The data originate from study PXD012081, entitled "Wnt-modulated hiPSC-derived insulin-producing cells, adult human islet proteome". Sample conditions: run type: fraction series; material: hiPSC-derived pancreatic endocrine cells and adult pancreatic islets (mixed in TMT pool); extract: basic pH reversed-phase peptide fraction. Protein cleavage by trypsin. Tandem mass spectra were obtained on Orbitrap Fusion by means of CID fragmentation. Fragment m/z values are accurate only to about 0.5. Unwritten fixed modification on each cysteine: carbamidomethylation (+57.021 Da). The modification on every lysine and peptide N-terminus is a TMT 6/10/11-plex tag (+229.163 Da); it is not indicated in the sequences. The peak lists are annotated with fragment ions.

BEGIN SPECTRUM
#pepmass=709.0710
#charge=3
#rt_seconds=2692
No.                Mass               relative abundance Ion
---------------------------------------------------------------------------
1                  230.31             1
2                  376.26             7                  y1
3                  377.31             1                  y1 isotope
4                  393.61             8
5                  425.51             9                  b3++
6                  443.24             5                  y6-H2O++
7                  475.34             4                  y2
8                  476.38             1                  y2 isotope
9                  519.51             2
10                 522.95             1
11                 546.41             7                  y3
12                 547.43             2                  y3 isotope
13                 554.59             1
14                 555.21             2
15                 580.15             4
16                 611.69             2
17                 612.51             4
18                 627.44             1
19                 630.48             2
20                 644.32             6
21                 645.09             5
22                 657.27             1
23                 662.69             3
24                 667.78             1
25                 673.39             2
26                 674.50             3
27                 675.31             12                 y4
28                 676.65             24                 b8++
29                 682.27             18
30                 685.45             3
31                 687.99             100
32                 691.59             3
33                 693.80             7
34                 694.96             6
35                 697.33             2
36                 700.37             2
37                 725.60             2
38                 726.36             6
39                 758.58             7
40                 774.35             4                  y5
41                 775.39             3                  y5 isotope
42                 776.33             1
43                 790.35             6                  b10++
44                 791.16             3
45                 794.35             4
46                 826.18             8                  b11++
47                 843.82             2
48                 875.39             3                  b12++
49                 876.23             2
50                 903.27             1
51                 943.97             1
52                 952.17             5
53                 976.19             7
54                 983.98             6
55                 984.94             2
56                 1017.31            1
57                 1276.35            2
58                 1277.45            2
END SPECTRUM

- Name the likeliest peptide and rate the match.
  KM(ox)DSTANEVEAVK (90%)